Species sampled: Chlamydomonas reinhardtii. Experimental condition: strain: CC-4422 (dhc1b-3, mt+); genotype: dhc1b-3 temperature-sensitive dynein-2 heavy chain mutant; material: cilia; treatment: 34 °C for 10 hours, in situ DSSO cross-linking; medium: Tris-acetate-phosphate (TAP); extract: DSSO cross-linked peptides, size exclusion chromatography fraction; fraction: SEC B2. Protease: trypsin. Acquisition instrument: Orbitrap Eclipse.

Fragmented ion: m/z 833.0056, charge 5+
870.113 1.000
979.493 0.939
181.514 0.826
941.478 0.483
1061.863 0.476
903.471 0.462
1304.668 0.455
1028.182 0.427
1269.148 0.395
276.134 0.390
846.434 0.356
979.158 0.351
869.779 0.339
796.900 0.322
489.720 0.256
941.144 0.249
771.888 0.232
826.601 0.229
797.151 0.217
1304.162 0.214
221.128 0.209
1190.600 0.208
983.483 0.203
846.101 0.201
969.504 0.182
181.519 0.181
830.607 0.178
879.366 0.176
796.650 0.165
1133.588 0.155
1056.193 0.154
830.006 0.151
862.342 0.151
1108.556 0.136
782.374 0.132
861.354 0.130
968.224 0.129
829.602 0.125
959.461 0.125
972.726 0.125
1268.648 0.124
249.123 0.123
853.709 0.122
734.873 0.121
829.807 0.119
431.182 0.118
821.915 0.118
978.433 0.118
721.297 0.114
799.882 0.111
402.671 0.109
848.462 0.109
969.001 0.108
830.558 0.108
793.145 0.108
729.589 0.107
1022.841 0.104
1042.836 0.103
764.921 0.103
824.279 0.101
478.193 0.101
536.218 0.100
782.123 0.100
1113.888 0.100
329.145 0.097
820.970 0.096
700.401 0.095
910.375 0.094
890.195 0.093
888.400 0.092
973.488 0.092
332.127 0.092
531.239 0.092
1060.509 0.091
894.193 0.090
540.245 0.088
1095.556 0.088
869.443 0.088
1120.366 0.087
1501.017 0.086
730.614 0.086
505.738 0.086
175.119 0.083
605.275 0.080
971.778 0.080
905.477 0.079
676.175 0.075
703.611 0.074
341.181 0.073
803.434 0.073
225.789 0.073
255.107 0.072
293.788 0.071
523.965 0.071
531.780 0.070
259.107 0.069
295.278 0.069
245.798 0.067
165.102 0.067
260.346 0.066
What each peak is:
y1	175.119
y15++	969.001
y19++	1190.600
y21++	1268.648
y21+++	846.101
y22++	1304.162
y22+++	869.779
y24+++	941.144
y25+++	979.158
y26+++	1028.182
y27+++	1061.863
y29+++	1113.888
b2	276.134
b4	536.218
b6	721.297
b8	879.366
b9	978.433
y12-H2O++	764.921
b2-NH3	259.107
b8-H2O	861.354
b8-NH3	862.342
parent-NH3^5	829.602
internal NDV	329.145
internal MEA	332.127
internal TFND	478.193
parent-NH3^5 isotope	829.807
parent-NH3^5 2nd isotope	830.006
y21+++ isotope	846.434
y22+++ isotope	870.113
y24+++ isotope	941.478
y15++ isotope	969.504
y25+++ isotope	979.493
y22++ isotope	1304.668
Best candidate: FQMEANTGVTFNDVAGVDEAKQDFMEIVEFLKRPER - high, 90%
Molecular formula: C183H282N48O59S2 | Precursor error: -1.6 ppm | Cleavages seen: 14 of 35 | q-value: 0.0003 | Precursor neutral mass: 4159.992 Da | Stretches of unproven order: F1-Q2, M3-E4, A5-N6, D13-V14, G16-V17, D18-K21, Q22-E35